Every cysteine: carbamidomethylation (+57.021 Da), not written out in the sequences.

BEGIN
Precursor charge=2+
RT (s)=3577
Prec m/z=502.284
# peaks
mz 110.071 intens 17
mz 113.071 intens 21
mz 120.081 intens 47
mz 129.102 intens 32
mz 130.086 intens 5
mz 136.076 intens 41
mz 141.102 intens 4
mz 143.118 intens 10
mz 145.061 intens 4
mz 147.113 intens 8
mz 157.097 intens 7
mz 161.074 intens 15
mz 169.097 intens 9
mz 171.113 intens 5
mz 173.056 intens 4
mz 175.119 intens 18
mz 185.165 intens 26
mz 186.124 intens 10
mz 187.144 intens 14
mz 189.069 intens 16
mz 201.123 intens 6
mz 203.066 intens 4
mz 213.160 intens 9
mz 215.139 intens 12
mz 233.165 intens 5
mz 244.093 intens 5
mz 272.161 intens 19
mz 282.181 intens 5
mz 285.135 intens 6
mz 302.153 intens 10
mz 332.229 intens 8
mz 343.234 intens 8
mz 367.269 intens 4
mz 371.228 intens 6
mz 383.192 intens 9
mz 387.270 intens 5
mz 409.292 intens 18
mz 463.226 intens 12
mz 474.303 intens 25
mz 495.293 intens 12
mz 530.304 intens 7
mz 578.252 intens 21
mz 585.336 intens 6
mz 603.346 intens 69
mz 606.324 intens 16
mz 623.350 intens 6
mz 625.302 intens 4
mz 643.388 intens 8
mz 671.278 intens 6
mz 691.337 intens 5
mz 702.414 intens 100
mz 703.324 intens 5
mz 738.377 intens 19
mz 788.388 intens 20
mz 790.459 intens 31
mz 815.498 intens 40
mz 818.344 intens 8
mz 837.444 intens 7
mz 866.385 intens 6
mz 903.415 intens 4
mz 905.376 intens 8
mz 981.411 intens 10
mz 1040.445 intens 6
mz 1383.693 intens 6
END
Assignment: GMIVESLVR (very strong)
Mods: none | Chemical formula: C43H78N12O13S | Monoisotopic mass: 1002.5532 Da | Intensity explained: 33% | Cleavages seen: 6 of 8 | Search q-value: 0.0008
What each peak is:
a2 161.074
y1 175.119
b2 189.069
b3 302.153
y3 387.270
y4 474.303
y5-H2O 585.336
y5 603.346
y6 702.414
y7 815.498

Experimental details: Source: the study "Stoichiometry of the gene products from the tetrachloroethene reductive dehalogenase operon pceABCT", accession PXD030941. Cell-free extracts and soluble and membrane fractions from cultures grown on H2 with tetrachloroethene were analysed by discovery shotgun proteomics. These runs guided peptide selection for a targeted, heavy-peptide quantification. The proteins underwent trypsin digestion. MS used: Orbitrap Exploris 480.